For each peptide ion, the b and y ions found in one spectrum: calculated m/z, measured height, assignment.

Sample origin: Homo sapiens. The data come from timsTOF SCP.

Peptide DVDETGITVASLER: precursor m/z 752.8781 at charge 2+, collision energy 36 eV
Masse 215.103, Int. 17 = b2
Masse 304.162, Int. 18 = y2
Masse 330.130, Int. 55 = b3
Masse 417.246, Int. 21 = y3
Masse 459.172, Int. 33 = b4
Masse 504.278, Int. 30 = y4
Masse 560.220, Int. 18 = b5
Masse 575.315, Int. 31 = y5
Masse 617.241, Int. 18 = b6
Masse 674.383, Int. 55 = y6
Masse 730.325, Int. 28 = b7
Masse 775.431, Int. 100 = y7
Masse 831.373, Int. 2 = b8
Masse 888.515, Int. 11 = y8
Masse 945.536, Int. 31 = y9
Masse 1001.479, Int. 12 = b10
Masse 1046.584, Int. 20 = y10
Masse 1175.627, Int. 14 = y11
Masse 1290.654, Int. 6 = y12

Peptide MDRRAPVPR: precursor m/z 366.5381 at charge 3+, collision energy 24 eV
Masse 272.172, Int. 87 = y2
Masse 280.142, Int. 100 = b4++
Masse 315.661, Int. 38 = b5++
Masse 371.240, Int. 74 = y3
Masse 462.248, Int. 52 = b8++
Masse 468.293, Int. 57 = y4
Masse 539.330, Int. 5 = y5

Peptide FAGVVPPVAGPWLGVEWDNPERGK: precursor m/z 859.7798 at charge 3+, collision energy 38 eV
Masse 276.134, Int. 98 = b3
Masse 375.203, Int. 81 = b4
Masse 474.271, Int. 85 = b5
Masse 571.324, Int. 33 = b6
Masse 586.331, Int. 63 = y5
Masse 615.299, Int. 69 = y10++
Masse 668.377, Int. 18 = b7
Masse 700.352, Int. 70 = y12++
Masse 870.429, Int. 7 = y15++
Masse 1004.008, Int. 65 = y18++
Masse 1052.534, Int. 100 = y19++
Masse 1102.068, Int. 42 = y20++
Masse 1180.113, Int. 98 = y22++

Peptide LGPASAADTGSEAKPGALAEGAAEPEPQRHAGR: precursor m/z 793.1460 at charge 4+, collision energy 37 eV
Masse 339.203, Int. 38 = b4
Masse 411.228, Int. 82 = y7++
Masse 426.235, Int. 70 = b5
Masse 497.272, Int. 100 = b6
Masse 524.276, Int. 55 = y9++
Masse 568.309, Int. 47 = b7
Masse 683.336, Int. 39 = b8
Masse 688.345, Int. 82 = y13++
Masse 741.365, Int. 41 = b17++
Masse 784.384, Int. 89 = b9
Masse 788.385, Int. 45 = y15++
Masse 797.907, Int. 78 = b18++
Masse 908.956, Int. 71 = y18++
Masse 957.482, Int. 63 = y19++
Masse 1021.530, Int. 62 = y20++
Masse 1057.480, Int. 56 = b12

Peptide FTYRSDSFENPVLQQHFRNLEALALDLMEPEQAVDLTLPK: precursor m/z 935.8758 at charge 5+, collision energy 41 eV
Masse 357.250, Int. 43 = y3
Masse 429.193, Int. 63 = b7++
Masse 458.297, Int. 38 = y4
Masse 567.249, Int. 37 = b9++
Masse 605.838, Int. 100 = y11++
Masse 672.796, Int. 56 = b11++
Masse 686.408, Int. 46 = y6
Masse 785.477, Int. 63 = y7
Masse 856.514, Int. 40 = y8
Masse 984.572, Int. 71 = y9
Masse 1210.668, Int. 15 = y11
Masse 1247.533, Int. 65 = b10

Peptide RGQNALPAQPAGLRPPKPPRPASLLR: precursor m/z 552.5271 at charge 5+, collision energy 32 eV
Masse 456.231, Int. 43 = b4
Masse 527.268, Int. 92 = b5
Masse 559.356, Int. 57 = y5
Masse 640.353, Int. 72 = b6
Masse 656.409, Int. 100 = y6
Masse 664.912, Int. 78 = y12++
Masse 808.442, Int. 93 = b8